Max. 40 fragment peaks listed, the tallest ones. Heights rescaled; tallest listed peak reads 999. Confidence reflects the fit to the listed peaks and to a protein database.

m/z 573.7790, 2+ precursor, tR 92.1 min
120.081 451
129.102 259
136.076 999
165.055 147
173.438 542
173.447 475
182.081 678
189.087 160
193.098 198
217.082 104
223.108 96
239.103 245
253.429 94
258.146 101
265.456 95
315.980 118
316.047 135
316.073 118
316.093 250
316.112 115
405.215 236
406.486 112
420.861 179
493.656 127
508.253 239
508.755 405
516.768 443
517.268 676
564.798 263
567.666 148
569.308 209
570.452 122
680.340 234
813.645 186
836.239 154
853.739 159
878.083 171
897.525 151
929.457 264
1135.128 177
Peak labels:
ion	m/z
y1	182.081
y2	239.103
b2	258.146
b3	405.215
b5	680.340
imm F	120.081
imm Y	136.076
Putative peptide: KEFFQIDGY - firm
Chemical formula: C55H75N11O16 | Matched intensity: 29% | Bond coverage: 5 of 8 | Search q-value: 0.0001 | Stretches of unproven order: K1-E2, F4-Q5, I6-D7

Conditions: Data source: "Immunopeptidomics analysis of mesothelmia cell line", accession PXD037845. Biological source: Homo sapiens. Keep in mind that nobody digested this sample with a protease before measuring it. These spectra were measured on Orbitrap Fusion.